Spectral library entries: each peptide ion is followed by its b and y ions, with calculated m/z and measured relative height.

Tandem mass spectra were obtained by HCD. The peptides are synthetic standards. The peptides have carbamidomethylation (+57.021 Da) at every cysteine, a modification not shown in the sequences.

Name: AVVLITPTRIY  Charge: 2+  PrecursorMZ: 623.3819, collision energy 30
<peaks>
{171.113, 44} [b2]
{182.081, 2} [y1]
{270.181, 86} [b3]
{295.165, 1} [y2]
{325.187, 4} [y5++]
{375.711, 4} [y6++]
{383.265, 45} [b4]
{451.266, 2} [y3]
{496.349, 7} [b5]
{552.314, 2} [y4]
{597.397, 4} [b6]
{649.367, 66} [y5]
{750.414, 100} [y6]
{863.499, 71} [y7]
{951.599, 1} [b9]
{976.583, 37} [y8]
{1075.651, 12} [y9]
</peaks>

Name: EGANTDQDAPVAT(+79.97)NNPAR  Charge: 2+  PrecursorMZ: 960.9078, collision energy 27
<peaks>
{175.119, 5} [y1]
{246.156, 1} [y2]
{258.108, 2} [b3]
{343.209, 24} [y3]
{372.151, 5} [b4]
{457.252, 9} [y4]
{473.199, 6} [b5]
{571.295, 10} [y5]
{588.226, 8} [b6]
{716.285, 5} [b7]
{752.309, 11} [y6]
{775.336, 2} [y14++]
{823.346, 23} [y7]
{831.312, 14} [b8]
{832.357, 3} [y15++]
{902.349, 20} [b9]
{1019.467, 100} [y9]
{1090.504, 28} [y10]
{1098.470, 8} [b11]
{1169.507, 4} [b12]
{1205.531, 20} [y11]
{1333.590, 4} [y12]
{1448.617, 9} [y13]
{1549.664, 4} [y14]
{1578.607, 2} [b15]
</peaks>

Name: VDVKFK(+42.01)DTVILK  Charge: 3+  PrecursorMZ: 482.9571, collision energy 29
<peaks>
{147.113, 16} [y1]
{215.103, 18} [b2]
{260.197, 19} [y2]
{373.281, 8} [y3]
{472.349, 3} [y4]
{488.261, 3} [b8++]
{503.303, 4} [y8++]
{567.350, 49} [y9++]
{573.397, 7} [y5]
{616.884, 64} [y10++]
{674.398, 100} [y11++]
{688.424, 10} [y6]
{858.529, 11} [y7]
{975.515, 7} [b8]
{1005.598, 27} [y8]
{1074.583, 1} [b9]
{1133.693, 3} [y9]
</peaks>

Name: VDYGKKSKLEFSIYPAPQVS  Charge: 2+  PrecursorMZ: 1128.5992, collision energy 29
<peaks>
{333.177, 3} [y3]
{430.230, 100} [y4]
{435.187, 1} [b4]
{501.267, 6} [y5]
{563.282, 3} [b5]
{598.320, 59} [y6]
{691.377, 7} [b6]
{691.869, 2} [b12++]
{748.411, 3} [b13++]
{761.383, 31} [y7]
{778.409, 2} [b7]
{829.943, 11} [b14++]
{878.469, 6} [b15++]
{906.504, 5} [b8]
{913.988, 23} [b16++]
{961.499, 2} [y9]
{962.514, 3} [b17++]
{1019.588, 8} [b9]
{1021.552, 13} [y18++]
{1026.544, 18} [b18++]
{1076.078, 31} [b19++]
{1108.567, 2} [y10]
{1148.631, 8} [b10]
{1295.699, 8} [b11]
{1382.731, 5} [b12]
{1495.816, 16} [b13]
{1565.821, 2} [y14]
{1658.879, 38} [b14]
{1693.916, 2} [y15]
{1826.969, 17} [b16]
</peaks>

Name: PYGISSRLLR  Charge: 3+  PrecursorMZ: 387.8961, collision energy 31
<peaks>
{175.119, 13} [y1]
{261.123, 2} [b2]
{288.203, 1} [y2]
{366.230, 3} [y6++]
{401.287, 2} [y3]
{422.772, 3} [y7++]
{451.283, 63} [y8++]
{532.814, 100} [y9++]
</peaks>

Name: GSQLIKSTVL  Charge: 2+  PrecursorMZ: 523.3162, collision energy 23
<peaks>
{132.102, 100} [y1]
{145.061, 6} [b2]
{231.170, 25} [y2]
{273.119, 37} [b3]
{386.203, 45} [b4]
{408.235, 9} [b8++]
{419.250, 3} [y4]
{451.289, 26} [y8++]
{457.769, 16} [b9++]
{494.806, 3} [y9++]
{499.287, 38} [b5]
{547.345, 54} [y5]
{627.382, 3} [b6]
{660.429, 84} [y6]
{714.414, 6} [b7]
{773.513, 65} [y7]
{815.462, 62} [b8]
{901.572, 6} [y8]
{914.531, 93} [b9]
</peaks>

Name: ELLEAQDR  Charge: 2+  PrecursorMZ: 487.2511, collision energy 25
<peaks>
{175.119, 6} [y1]
{243.134, 66} [b2]
{290.146, 11} [y2]
{309.646, 2} [y5++]
{356.218, 5} [b3]
{366.188, 33} [y6++]
{418.204, 27} [y3]
{422.730, 3} [y7++]
{485.261, 2} [b4]
{489.242, 99} [y4]
{618.284, 100} [y5]
{731.368, 76} [y6]
{844.452, 1} [y7]
</peaks>

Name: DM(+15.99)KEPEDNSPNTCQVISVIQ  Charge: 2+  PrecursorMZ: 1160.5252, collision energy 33
<peaks>
{147.076, 78} [y1]
{260.160, 100} [y2]
{263.070, 22} [b2]
{359.229, 3} [y3]
{391.165, 20} [b3]
{446.261, 9} [y4]
{520.207, 71} [b4]
{559.345, 6} [y5]
{687.778, 10} [b12++]
{746.303, 19} [b6]
{767.793, 13} [b13++]
{831.822, 21} [b14++]
{861.329, 11} [b7]
{881.356, 26} [b15++]
{937.898, 5} [b16++]
{975.372, 14} [b8]
{981.414, 7} [b17++]
{1062.404, 20} [b9]
{1273.500, 6} [b11]
</peaks>

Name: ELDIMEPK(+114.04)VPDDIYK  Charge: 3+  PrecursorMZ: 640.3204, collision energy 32
<peaks>
{147.113, 9} [y1]
{243.134, 4} [b2]
{310.176, 18} [y2]
{358.161, 9} [b3]
{375.687, 17} [y6++]
{423.260, 7} [y3]
{471.245, 4} [b4]
{538.287, 11} [y4]
{546.290, 1} [y8++]
{594.817, 76} [y9++]
{602.285, 2} [b5]
{653.314, 9} [y5]
{731.328, 3} [b6]
{750.367, 100} [y6]
{828.381, 1} [b7]
{849.435, 20} [y7]
{1091.573, 2} [y8]
{1188.626, 16} [y9]
{1317.668, 1} [y10]
</peaks>

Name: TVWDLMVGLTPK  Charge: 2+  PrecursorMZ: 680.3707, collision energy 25
<peaks>
{147.113, 2} [y1]
{201.123, 38} [b2]
{244.166, 17} [y2]
{345.213, 17} [y3]
{387.203, 5} [b3]
{458.297, 2} [y4]
{502.230, 6} [b4]
{515.319, 21} [y5]
{580.313, 44} [y10++]
{614.387, 20} [y6]
{615.314, 6} [b5]
{745.428, 27} [y7]
{746.354, 2} [b6]
{845.423, 3} [b7]
{858.512, 22} [y8]
{902.444, 2} [b8]
{973.539, 33} [y9]
{1015.528, 1} [b9]
{1116.576, 3} [b10]
{1159.618, 100} [y10]
</peaks>

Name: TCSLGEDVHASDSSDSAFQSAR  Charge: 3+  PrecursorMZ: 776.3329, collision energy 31
<peaks>
{175.119, 13} [y1]
{262.086, 66} [b2]
{333.188, 17} [y3]
{349.118, 37} [b3]
{461.247, 19} [y4]
{608.315, 28} [y5]
{679.352, 14} [y6]
{733.319, 61} [y14++]
{766.384, 41} [y7]
{782.853, 28} [y15++]
{840.366, 12} [y16++]
{881.411, 17} [y8]
{904.888, 9} [y17++]
{933.398, 77} [y18++]
{968.443, 17} [y9]
{989.940, 32} [y19++]
{1033.457, 100} [y20++]
{1055.475, 42} [y10]
{1113.472, 8} [y21++]
{1170.502, 20} [y11]
{1257.534, 73} [y12]
{1328.571, 70} [y13]
{1465.630, 24} [y14]
</peaks>

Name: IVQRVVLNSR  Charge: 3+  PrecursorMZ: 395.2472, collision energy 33
<peaks>
{175.119, 8} [y1]
{213.160, 4} [b2]
{249.163, 2} [b4++]
{262.151, 3} [y2]
{376.194, 10} [y3]
{422.262, 4} [y7++]
{486.291, 74} [y8++]
{489.278, 17} [y4]
{497.319, 4} [b4]
{535.825, 100} [y9++]
{588.346, 10} [y5]
{596.388, 6} [b5]
{687.415, 12} [y6]
{695.456, 4} [b6]
</peaks>

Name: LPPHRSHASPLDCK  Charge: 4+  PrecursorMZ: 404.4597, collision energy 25
<peaks>
{147.113, 3} [y1]
{211.144, 8} [b2]
{299.500, 2} [b8+++]
{307.143, 33} [y2]
{316.657, 26} [y5++]
{328.510, 8} [b9+++]
{360.173, 2} [y6++]
{360.861, 2} [b10+++]
{413.228, 5} [b7++]
{422.170, 17} [y3]
{436.547, 4} [y11+++]
{448.746, 4} [b8++]
{468.898, 59} [y12+++]
{492.262, 22} [b9++]
{501.249, 100} [y13+++]
{535.254, 9} [y4]
{540.789, 5} [b10++]
{632.307, 24} [y5]
{654.317, 6} [y11++]
{702.844, 11} [y12++]
{719.339, 3} [y6]
{790.376, 2} [y7]
</peaks>